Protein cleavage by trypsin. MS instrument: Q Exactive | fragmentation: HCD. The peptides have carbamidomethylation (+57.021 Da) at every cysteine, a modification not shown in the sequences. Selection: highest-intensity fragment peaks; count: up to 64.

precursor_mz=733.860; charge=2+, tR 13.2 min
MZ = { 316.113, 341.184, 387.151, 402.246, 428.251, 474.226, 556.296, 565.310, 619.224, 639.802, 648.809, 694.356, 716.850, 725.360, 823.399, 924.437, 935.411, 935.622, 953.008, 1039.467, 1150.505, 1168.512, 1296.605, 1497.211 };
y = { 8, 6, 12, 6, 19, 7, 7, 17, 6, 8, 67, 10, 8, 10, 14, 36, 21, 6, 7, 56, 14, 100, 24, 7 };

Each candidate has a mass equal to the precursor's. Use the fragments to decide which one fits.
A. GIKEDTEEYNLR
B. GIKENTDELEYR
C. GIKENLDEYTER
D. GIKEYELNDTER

The answer is A. In terms of matched b and y ions, the counts are 10 for A, 5 for B, 5 for C and 5 for D.

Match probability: 99%
Peak annotations: y9+ 1168.512 | y10++ 648.809 | y8+ 1039.467 | y7+ 924.437 | y10+ 1296.605 | b4+ 428.251 | y4+ 565.310 | y6+ 823.399 | y9-H2O+ 1150.505 | y5+ 694.356 | y10-H2O++ 639.802 | y3+ 402.246